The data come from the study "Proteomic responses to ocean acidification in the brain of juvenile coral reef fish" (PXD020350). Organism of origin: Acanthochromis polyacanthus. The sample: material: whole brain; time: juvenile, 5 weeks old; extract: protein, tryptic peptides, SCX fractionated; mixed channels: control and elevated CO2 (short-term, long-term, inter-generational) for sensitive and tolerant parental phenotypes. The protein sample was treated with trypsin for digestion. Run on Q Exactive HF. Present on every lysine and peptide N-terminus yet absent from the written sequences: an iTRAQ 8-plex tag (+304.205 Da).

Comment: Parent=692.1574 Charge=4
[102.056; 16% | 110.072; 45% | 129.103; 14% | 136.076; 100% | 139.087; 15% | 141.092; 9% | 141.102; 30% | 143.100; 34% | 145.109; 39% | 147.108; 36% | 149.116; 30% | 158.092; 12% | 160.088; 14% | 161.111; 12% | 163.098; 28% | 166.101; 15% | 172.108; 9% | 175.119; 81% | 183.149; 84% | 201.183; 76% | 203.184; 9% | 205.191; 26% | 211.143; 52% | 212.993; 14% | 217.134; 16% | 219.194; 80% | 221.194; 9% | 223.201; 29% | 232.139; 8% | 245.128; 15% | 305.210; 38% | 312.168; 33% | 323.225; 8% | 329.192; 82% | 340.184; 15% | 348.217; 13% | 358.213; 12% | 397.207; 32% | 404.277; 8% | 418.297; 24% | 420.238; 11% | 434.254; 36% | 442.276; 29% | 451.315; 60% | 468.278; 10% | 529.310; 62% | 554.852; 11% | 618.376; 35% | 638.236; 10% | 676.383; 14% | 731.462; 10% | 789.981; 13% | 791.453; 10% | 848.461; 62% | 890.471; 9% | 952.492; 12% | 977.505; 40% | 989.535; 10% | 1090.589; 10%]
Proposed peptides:
#1 ELEKPFLLPIEGVYSIPGR 99%
Elemental formula: C116[13C]14H209N29[15N]2O34; Bond coverage: 12 of 18; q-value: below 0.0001; Measured neutral mass: 2764.600 Da
Fragment annotation: imm. E = 102.056; imm. Y = 136.076; y1-NH3 = 158.092; y1 = 175.119; y2 = 232.139; intact tag = 305.210; y3-NH3 = 312.168; y3 = 329.192; internal-PIE = 340.184; internal-PFL = 358.213; internal-PIEG = 397.207; b1 = 434.254; y4 = 442.276; y5 = 529.310; b4++ = 554.852; b3 = 676.383; b8++ = 789.981; y8 = 848.461; y9 = 977.505; y10 = 1090.589